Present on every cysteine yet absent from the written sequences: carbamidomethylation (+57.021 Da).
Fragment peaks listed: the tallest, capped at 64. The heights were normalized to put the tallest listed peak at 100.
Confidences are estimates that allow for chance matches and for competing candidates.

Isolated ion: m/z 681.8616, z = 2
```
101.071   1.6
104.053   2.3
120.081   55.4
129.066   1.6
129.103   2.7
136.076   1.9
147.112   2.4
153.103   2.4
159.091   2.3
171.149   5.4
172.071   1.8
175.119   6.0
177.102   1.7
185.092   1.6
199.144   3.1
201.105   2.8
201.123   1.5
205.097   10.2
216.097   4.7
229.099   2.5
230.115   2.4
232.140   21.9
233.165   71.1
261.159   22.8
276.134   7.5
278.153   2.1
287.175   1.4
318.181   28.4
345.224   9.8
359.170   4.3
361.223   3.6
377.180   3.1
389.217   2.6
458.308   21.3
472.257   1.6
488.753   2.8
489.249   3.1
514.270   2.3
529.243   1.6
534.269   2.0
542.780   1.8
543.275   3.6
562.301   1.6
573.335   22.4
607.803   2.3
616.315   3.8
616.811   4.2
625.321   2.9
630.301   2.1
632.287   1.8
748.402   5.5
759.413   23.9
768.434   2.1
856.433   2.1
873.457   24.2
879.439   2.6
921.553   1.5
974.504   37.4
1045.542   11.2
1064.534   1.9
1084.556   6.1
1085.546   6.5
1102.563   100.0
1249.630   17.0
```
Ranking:
* IFGATNWDLIGR (confidence 99%)
Calculated monoisotopic mass: 1361.7092 Da
Explained intensity: 89%
Species: Homo sapiens
Precursor neutral mass: 1361.709 Da
Order not fixed by the main ion series: none
Explained peaks:
101.07	int GA-CO
120.08	Imm-F
129.07	int GA
159.09	Imm-W
175.12	y1
177.10	int FG-CO
205.10	int FG
216.10	int TN
230.12	int GAT
232.14	y2
233.17	a2
261.16	b2
276.13	int FGA
318.18	b3
345.22	y3
361.22	a4
377.18	int FGAT
389.22	b4
458.31	y4
472.26	b5-H2O
514.27	y9-H2O^2
529.24	int NWDL
542.78	y10-H2O^2
543.28	y10-NH3^2
573.34	y5
616.32	y11-H2O^2
616.81	y11-NH3^2
625.32	y11^2
759.41	y6
856.43	y7-NH3
873.46	y7
974.50	y8
1045.54	y9
1084.56	y10-H2O
1085.55	y10-NH3
1102.56	y10
1249.63	y11

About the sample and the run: Taxonomy: Homo sapiens. Experimental condition: run type: fraction series; strain: Hep3B; material: cells; health: hepatocellular carcinoma; method: Q Exactive, data-dependent LC-MS/MS; fraction: fraction 18. Precursors were fragmented using HCD.